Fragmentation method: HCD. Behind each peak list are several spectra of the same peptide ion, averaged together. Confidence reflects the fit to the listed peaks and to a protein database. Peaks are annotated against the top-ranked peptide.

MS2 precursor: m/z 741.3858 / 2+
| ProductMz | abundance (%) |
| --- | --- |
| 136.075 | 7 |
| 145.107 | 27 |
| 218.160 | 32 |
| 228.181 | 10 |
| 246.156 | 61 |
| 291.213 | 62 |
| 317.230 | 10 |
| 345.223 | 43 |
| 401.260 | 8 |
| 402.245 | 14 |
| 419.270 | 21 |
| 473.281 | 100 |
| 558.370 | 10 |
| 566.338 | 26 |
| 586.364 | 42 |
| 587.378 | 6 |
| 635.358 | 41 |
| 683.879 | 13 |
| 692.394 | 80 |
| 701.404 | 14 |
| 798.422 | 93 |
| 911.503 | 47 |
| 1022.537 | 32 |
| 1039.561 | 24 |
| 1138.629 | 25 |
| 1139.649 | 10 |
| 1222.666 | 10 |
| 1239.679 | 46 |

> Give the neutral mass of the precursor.
1480.757 Da [(m/z − 1.00728) × 2].

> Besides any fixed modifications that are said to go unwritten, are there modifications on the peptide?
Modified: yes (an iTRAQ 4-plex tag on the N-terminus, phosphorylation on S6 and an iTRAQ 4-plex tag on K9).

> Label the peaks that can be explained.
291.21 -> y1+ | 419.27 -> y2+ | 566.34 -> y3+ | 246.16 -> b1+ | 345.22 -> b2+ | 473.28 -> b3+ | 586.36 -> b4+ | 401.26 -> y2-H2O+ | 402.25 -> y2-NH3+ | 635.36 -> y4-H3PO4+ | 798.42 -> y5-H3PO4+ | 911.50 -> y6-H3PO4+ | 1039.56 -> y7-H3PO4+ | 1138.63 -> y8-H3PO4+ | 218.16 -> a1+ | 317.23 -> a2+ | 558.37 -> a4+ | 692.39 -> parent-H3PO4++ | 136.08 -> imm(Y) | 145.11 -> whole tag | 587.38 -> b4+ isotope | 1139.65 -> y8-H3PO4+ isotope

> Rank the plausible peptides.
[iTRAQ4plex]-TVQLYS[Phospho]FQK[iTRAQ4plex] - 99%